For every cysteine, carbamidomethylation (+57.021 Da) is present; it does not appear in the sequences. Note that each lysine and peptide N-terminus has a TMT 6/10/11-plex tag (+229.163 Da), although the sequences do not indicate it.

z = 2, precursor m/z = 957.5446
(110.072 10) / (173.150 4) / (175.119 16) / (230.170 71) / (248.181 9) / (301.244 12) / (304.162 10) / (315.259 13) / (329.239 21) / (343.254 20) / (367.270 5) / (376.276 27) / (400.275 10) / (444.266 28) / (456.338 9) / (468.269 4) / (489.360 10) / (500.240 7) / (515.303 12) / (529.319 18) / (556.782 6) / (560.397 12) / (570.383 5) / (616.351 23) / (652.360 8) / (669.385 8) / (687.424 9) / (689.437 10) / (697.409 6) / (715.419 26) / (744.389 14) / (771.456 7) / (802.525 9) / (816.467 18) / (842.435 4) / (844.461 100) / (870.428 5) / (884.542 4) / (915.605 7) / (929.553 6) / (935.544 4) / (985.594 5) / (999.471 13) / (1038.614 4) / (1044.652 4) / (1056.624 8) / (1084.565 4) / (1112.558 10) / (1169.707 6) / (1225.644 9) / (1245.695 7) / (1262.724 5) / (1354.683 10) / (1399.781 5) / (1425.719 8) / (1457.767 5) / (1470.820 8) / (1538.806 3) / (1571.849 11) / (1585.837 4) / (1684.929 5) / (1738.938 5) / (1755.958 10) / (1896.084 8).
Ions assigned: 110.07 [imm(H)], 230.17 [cleaved tag], 301.24 [a1], 329.24 [b1], 376.28 [y1], 444.27 [b2], 489.36 [y2], 500.24 [b6^2], 515.30 [b3], 556.78 [b7^2], 560.40 [y3], 652.36 [b4], 689.44 [y4], 802.53 [y5], 842.44 [a5], 870.43 [b5], 915.61 [y6], 999.47 [b6], 1044.65 [y7], 1084.57 [a7], 1112.56 [b7], 1225.64 [b8], 1245.70 [y8-NH3], 1262.72 [y8], 1354.68 [b9], 1399.78 [y9], 1425.72 [b10], 1470.82 [y10], 1538.81 [b11], 1585.84 [y11]
Assignment: VDAHW[+31.9898]ELIEAIK (prob. 0.90)
Calculated mass: 1913.0664 Da; Mass error: +4.3 ppm; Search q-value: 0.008; Source protein: Probable tRNA-dihydrouridine synthase (dus, P67716); Location: 182-193; Species: Staphylococcus aureus

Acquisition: Sample species: Staphylococcus aureus. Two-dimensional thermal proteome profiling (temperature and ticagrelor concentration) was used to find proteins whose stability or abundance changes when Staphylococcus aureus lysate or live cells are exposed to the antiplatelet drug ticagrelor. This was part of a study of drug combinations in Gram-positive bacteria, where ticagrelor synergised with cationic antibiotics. enzyme=trypsin. The peptides were measured on Q Exactive.